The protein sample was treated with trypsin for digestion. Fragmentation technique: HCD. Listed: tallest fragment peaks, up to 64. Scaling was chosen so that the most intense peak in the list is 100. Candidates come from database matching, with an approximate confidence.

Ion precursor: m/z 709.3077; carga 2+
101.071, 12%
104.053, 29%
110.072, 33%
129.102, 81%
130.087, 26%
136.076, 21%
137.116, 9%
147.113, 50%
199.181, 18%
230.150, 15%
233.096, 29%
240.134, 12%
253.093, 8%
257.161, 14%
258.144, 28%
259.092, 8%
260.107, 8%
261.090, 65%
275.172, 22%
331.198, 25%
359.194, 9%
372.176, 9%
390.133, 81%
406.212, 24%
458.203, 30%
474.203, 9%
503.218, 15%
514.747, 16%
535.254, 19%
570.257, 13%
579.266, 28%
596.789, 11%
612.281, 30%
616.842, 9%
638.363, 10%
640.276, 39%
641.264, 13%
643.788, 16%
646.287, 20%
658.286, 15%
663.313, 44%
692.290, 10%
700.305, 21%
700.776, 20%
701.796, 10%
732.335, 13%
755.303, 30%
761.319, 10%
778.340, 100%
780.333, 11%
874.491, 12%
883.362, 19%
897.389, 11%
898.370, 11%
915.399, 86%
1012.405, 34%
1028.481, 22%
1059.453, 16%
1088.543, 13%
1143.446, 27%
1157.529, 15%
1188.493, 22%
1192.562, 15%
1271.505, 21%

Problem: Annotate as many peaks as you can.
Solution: 101.071 (imm(Q)) | 104.053 (imm(M)) | 110.072 (imm(H)) | 129.102 (y1-H2O) | 130.087 (y1-NH3) | 147.113 (y1) | 233.096 (a2) | 253.093 (HN(+0.98) internal) | 257.161 (y2-H2O) | 258.144 (y2-NH3) | 259.092 (EE internal) | 260.107 (MQ internal) | 261.090 (b2) | 275.172 (y2) | 372.176 (EEL internal) | 390.133 (b3) | 406.212 (y3) | 458.203 (y7^2) | 503.218 (b4) | 514.747 (y8^2) | 535.254 (y4) | 570.257 (y9-H2O^2) | 579.266 (y9^2) | 612.281 (a5) | 640.276 (b5) | 643.788 (y10^2) | 646.287 (y5-NH3) | 663.313 (y5) | 700.305 (prec-H2O^2) | 755.303 (b6) | 761.319 (y6-NH3) | 778.340 (y6) | 883.362 (b7) | 897.389 (y7-H2O) | 898.370 (y7-NH3) | 915.399 (y7) | 1012.405 (b8) | 1028.481 (y8) | 1143.446 (b9) | 1157.529 (y9) | 1271.505 (b10)

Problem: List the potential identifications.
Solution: MEELHN(+0.98)QEMQK
Estimated confidence: 0.95

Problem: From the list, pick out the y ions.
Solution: y1, y2, y3, y4, y5, y6, y7, y8, y9 and y10.

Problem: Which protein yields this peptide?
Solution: Splicing factor, proline- and glutamine-rich (SFPQ, P23246), residues 549 to 559.